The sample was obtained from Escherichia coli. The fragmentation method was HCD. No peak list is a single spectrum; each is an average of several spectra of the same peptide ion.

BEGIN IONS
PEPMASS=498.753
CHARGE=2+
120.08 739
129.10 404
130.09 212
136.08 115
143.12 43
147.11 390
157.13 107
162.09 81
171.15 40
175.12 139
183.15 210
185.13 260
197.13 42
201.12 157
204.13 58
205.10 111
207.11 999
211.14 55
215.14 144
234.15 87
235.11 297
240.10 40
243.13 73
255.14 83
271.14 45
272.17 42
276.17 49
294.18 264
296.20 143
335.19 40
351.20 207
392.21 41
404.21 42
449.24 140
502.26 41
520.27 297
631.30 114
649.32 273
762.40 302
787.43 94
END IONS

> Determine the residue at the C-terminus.
Lysine (K).

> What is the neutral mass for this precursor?
From (m/z − 1.00728) × 2 we get 995.491 Da.

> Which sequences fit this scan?
SFLEAGGTSK (prob. 0.99)

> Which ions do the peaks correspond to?
| m/z | ion |
|---|---|
| 207.11 | a2 |
| 120.08 | immonium F |
| 129.10 | y1-H2O |
| 147.11 | y1 |
| 762.40 | y8 |
| 235.11 | b2 |
| 520.27 | y6 |
| 649.32 | y7 |
| 130.09 | y1-NH3 |
| 215.14 | internal LE-CO |
| 449.24 | y5 |
| 631.30 | y7-H2O |
| 234.15 | y2 |
| 243.13 | internal LE |
| 502.26 | y6-H2O |
| 392.21 | y4 |
| 335.19 | y3 |